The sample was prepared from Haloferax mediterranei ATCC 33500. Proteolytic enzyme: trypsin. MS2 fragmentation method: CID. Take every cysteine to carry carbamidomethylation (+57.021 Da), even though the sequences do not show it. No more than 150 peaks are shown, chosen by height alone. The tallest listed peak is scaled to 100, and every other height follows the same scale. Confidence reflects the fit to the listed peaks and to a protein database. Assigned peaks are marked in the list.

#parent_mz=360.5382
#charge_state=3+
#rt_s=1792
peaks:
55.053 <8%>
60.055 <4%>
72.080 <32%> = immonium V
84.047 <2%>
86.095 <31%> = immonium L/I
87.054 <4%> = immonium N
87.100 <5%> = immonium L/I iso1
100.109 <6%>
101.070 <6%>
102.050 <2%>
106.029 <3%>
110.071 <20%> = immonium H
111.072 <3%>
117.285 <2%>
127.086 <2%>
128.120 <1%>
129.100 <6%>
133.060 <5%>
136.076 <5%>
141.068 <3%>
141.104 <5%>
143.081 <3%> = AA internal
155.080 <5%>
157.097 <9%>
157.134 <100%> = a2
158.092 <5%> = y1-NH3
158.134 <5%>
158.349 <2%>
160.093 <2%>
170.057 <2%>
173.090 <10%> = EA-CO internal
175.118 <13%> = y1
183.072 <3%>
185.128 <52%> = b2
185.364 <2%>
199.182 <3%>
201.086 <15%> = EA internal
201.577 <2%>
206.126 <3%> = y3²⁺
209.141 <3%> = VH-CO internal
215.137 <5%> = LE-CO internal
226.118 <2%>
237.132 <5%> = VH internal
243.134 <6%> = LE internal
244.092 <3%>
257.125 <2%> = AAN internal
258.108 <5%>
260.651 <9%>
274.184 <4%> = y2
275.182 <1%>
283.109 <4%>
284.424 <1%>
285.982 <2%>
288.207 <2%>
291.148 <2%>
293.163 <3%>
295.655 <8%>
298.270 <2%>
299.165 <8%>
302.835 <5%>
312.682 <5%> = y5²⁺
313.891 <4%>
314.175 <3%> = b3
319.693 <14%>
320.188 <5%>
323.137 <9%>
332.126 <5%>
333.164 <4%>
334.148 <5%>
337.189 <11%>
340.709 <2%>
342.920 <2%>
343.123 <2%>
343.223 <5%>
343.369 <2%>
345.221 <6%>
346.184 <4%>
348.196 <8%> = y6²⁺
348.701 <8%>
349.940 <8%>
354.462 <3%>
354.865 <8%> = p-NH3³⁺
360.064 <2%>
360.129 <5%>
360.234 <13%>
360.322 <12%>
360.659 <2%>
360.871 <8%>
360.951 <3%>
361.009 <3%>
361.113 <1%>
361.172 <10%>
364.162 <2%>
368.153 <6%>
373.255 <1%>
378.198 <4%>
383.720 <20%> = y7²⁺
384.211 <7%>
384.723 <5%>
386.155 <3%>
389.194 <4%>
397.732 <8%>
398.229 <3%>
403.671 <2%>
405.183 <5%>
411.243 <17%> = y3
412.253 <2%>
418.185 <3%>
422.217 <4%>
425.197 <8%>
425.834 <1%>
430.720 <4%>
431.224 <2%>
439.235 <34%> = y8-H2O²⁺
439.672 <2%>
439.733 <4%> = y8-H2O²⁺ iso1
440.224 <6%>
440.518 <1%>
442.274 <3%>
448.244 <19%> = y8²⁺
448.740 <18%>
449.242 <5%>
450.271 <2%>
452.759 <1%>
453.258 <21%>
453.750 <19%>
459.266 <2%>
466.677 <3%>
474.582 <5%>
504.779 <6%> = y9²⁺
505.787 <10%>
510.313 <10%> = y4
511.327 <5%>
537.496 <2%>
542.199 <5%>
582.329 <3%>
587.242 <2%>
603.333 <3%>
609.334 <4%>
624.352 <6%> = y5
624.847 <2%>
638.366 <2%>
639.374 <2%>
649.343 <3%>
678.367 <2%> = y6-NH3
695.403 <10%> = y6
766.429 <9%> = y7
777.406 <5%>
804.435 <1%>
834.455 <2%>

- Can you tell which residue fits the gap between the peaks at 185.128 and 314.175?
  The spacing comes out at 129.047. That corresponds to glutamate (E), residue mass 129.043.

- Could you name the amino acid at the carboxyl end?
  Arginine (R).

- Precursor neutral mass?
  It comes to 1078.593 Da, via (m/z − 1.00728) × 3.

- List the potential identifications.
  - ALEAANVHVR (99%)

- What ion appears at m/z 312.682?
  What appears at m/z 312.682 is y5²⁺, namely the last 5 residues (NVHVR), charge 2+.

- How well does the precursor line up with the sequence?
  The computed m/z is 360.5367; the error is therefore +4.1 ppm.

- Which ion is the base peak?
  m/z 157.134 is a2: the first 2 residues (AL), charge 1+, minus CO.